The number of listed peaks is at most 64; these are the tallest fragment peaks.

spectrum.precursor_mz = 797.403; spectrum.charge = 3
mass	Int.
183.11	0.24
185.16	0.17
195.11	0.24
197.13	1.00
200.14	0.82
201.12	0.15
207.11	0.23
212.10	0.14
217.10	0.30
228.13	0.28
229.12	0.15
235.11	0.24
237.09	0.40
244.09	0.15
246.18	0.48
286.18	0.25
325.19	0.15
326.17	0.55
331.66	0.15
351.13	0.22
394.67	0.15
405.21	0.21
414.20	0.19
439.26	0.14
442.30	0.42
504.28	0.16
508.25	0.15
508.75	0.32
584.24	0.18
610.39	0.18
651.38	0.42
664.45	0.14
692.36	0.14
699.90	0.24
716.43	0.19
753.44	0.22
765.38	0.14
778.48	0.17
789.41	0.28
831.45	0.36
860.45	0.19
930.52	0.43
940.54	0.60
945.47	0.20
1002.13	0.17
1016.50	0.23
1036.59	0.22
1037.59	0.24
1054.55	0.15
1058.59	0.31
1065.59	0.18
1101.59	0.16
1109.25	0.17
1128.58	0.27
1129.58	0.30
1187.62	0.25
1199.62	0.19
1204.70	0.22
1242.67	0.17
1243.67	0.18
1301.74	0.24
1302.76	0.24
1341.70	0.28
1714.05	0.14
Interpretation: NLPVEIAQADM(+15.99)HDPIAVNEAVK [uncertain]
Precursor neutral mass: 2389.187 Da
What each peak is: 200.14 (a2), 228.13 (b2), 246.18 (y2), 325.19 (b3), 940.54 (y9), 1129.58 (y21-H2O++)
Probably co-isolated: FSATEQVDVIVTER (2+), giving 235.11 (b2), 405.21 (y3), 504.28 (y4), 716.43 (y6), 831.45 (y7), 930.52 (y8), 1058.59 (y9), 1187.62 (y10)

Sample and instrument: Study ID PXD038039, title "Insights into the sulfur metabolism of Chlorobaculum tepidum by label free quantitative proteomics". Origin (species): Chlorobaculum tepidum TLS. The peptides result from digestion with trypsin. Peptides were fragmented with HCD.